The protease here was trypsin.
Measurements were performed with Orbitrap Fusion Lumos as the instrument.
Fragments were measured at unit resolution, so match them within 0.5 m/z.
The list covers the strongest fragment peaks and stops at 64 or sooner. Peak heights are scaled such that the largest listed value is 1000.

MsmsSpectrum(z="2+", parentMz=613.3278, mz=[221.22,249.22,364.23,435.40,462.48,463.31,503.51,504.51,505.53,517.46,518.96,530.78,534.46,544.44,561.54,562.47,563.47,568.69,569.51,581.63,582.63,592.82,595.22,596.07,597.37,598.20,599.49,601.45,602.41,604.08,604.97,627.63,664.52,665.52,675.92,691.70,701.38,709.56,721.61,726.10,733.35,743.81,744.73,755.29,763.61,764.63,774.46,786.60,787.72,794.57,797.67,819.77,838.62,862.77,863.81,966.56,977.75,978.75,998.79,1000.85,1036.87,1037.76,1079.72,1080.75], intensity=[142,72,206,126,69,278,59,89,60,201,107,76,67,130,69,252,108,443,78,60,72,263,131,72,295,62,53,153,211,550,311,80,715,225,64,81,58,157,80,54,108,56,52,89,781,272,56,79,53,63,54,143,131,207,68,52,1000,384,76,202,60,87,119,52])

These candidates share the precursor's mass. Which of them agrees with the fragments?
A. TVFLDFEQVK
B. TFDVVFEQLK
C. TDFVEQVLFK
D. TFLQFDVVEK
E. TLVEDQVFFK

Chosen: B (TFDVVFEQLK). In terms of matched b and y ions, the counts are 3 for A, 13 for B, 8 for C, 4 for D and 2 for E.

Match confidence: very high
Matched peaks: 517.46 = y4 | 664.52 = y5 +F | 763.61 = y6 +V | 862.77 = y7 +V | 977.75 = y8 +D | 249.22 = b2 +TF | 364.23 = b3 +D | 463.31 = b4 +V | 562.47 = b5 +V | 709.56 = b6 +F | 838.62 = b7 +E | 966.56 = b8 +Q | 1079.72 = b9 +L | 544.44 = b5-H2O | 221.22 = a2 | 435.40 = a4 | 534.46 = a5 | 604.08 = precursor-H2O^2 | 563.47 = b5 M+1 | 665.52 = y5 M+1 | 764.63 = y6 M+1 | 863.81 = y7 M+1 | 978.75 = y8 M+1 | 1080.75 = b9 M+1